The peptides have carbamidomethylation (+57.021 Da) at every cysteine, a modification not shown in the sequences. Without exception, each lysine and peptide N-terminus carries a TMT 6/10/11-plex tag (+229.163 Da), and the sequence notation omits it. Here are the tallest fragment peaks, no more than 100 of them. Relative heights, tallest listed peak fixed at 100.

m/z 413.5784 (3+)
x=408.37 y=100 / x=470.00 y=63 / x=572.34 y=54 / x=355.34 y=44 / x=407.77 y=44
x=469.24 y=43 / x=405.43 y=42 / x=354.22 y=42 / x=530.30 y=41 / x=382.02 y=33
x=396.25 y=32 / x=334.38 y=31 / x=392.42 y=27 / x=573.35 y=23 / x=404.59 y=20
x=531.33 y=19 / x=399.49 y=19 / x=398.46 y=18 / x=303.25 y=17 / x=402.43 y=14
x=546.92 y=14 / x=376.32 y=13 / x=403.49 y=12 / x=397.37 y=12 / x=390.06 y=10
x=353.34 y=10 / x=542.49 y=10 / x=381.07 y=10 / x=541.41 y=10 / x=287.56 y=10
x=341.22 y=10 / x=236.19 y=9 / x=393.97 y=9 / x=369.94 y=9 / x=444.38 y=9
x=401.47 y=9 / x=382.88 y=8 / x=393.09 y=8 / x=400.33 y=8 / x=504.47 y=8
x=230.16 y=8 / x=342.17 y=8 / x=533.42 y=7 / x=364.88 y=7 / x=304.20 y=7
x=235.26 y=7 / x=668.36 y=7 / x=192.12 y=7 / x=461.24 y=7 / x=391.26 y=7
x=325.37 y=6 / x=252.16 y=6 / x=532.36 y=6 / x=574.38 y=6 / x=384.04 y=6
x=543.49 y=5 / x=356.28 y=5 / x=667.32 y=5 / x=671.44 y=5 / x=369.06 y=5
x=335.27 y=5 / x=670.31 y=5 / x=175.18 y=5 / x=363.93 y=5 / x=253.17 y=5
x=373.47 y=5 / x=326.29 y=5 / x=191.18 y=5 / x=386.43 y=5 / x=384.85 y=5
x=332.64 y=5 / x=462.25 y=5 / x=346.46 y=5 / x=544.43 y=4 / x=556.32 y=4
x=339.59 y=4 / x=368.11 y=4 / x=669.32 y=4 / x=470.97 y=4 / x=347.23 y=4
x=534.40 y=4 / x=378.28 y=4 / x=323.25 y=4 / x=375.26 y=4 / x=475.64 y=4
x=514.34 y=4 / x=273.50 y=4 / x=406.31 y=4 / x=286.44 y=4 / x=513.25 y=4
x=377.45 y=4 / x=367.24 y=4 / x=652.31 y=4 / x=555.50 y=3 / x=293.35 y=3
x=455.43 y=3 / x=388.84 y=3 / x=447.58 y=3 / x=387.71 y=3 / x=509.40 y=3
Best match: TLQHNLAGR
Match confidence: 0.90
Modified residues: only the fixed ones
Elemental formula: C50[13C]4H92N17[15N]O15
Bonds covered: 5 of 8
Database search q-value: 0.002
Source protein: UDP-sugar transporter protein SLC35A5 (SLC35A5, Q9BS91)
Organism: Homo sapiens
Residues the ladder does not order: T1-L2, N5-L6, A7-G8
Peak identities: 175.18 -> y1; 530.30 -> y5; 667.32 -> y6; 334.38 -> y6(2+); 398.46 -> y7(2+); 444.38 -> b2; 572.34 -> b3; 355.34 -> b4(2+); 469.24 -> b6(2+); 303.25 -> y3 or a1; 407.77 -> precursor-H2O(3+); 531.33 -> y5+i; 573.35 -> b3+i

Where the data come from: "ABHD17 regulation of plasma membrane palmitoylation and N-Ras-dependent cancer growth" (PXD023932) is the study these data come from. The sample originates from Homo sapiens. Sample details: strain: OCI-AML3; material: cells. Digest: trypsin. Fragmentation technique: CID. Fragment m/z values are accurate only to about 0.5.